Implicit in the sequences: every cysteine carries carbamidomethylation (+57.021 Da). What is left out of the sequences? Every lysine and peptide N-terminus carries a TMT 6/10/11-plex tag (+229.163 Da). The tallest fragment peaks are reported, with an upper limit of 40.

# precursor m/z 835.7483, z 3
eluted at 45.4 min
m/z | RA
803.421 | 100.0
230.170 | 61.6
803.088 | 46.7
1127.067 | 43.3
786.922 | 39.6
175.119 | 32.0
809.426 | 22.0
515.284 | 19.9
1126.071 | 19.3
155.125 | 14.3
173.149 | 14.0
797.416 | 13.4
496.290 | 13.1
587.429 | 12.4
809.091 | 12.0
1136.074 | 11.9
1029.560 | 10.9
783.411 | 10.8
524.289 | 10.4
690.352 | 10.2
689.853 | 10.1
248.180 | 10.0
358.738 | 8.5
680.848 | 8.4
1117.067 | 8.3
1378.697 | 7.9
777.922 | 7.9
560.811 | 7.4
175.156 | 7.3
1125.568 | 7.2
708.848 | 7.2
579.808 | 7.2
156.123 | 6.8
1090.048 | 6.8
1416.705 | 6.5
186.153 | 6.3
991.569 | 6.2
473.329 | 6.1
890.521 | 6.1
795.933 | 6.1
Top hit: KEES(+79.97)DEEETASKAER (confidence 0.99)
PTMs: phosphorylation on S4
Mass error: -0.8 ppm
Matched intensity: 58%
Cleavages seen: 7 of 14
From protein: Uncharacterized protein KIAA1671 (KIAA1671, Q9BY89)
Protein positions: 1698-1712
Residues whose order the peaks leave open: E3-D5, A10-E14
Annotated peaks:
803.421 prec-H3PO4+++ iso1
230.170 cleaved tag
803.088 prec-H3PO4+++
175.119 y1
515.284 b5-H3PO4++
496.290 y7++
587.429 b1
1029.560 b5-H3PO4
690.352 y10++ iso1
689.853 y10++
358.738 b2++
680.848 y10-H2O++
1117.067 b14-H3PO4++
1378.697 y10
560.811 y8++
708.848 b8-H3PO4++
579.808 b6-H3PO4++
991.569 y7
890.521 y6

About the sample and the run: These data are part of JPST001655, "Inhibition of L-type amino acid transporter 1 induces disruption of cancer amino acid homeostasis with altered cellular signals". The analysed material came from Homo sapiens. Experimental condition: material: biliary tract cancer cells; strain: KKU-100; time: 15 min; extract: Fe(III)-IMAC phosphopeptide enrichment. Digestion enzyme: trypsin. MS/MS acquired on Q Exactive.